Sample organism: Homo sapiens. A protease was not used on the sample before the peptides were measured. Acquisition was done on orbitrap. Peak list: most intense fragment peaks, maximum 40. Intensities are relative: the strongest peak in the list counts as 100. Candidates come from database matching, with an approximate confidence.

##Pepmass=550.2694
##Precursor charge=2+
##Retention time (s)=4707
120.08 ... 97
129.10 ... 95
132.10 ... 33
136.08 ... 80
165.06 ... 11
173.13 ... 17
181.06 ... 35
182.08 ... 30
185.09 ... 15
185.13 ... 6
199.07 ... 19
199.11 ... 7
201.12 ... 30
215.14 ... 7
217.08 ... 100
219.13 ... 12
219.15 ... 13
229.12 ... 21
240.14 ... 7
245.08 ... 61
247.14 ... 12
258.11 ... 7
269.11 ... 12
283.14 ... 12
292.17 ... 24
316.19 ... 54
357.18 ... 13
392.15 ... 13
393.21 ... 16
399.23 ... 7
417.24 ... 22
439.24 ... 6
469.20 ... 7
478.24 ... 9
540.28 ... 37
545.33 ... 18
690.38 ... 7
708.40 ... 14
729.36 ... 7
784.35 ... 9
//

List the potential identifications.
DEFYKTPSL (confidence 0.99)

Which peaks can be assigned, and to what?
120.08 [F immonium], 132.10 [y1], 136.08 [Y immonium], 185.09 [internal PS], 199.11 [internal TP], 201.12 [y2-H2O], 217.08 [a2], 219.13 [y2], 245.08 [b2], 292.17 [internal YK], 316.19 [y3], 392.15 [b3], 393.21 [internal YKT], 399.23 [y4-H2O], 417.24 [y4], 439.24 [internal FYK], 540.28 [internal FYKT], 545.33 [y5], 690.38 [y6-H2O], 708.40 [y6], 784.35 [b6]

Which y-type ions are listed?
y1, y2, y3, y4, y5 and y6.